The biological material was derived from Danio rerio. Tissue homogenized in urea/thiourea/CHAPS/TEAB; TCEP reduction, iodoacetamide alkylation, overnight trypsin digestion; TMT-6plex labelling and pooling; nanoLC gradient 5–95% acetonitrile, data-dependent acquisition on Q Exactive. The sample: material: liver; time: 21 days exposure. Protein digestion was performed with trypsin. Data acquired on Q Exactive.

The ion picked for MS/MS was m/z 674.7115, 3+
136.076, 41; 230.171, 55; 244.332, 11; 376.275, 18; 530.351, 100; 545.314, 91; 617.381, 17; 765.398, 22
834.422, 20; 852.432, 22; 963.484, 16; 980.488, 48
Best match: (+229.16)-SLDYGSQLVGGVSPGK(+229.16) (strong)
Elemental formula: C84[13C]8H150N20[15N]2O28 | Calculated monoisotopic mass: 2021.1199 Da | Protein match: Succinate--CoA ligase [ADP/GDP-forming] subunit alpha, mitochondrial (suclg1, Q66I58) | Location: 53-68 | Organism: Danio rerio | Termini: one end was not made by the enzyme | Order not shown by the fragments: S1-D3, Y4-G5, L8-V12, P14-G15
Matched peaks:
Imm-Y	136.076
intact tag	230.171
y1	376.275
y3	530.351
b3	545.314
y4	617.381
b5	765.398
b6-H2O	834.422
b6	852.432
b7	980.488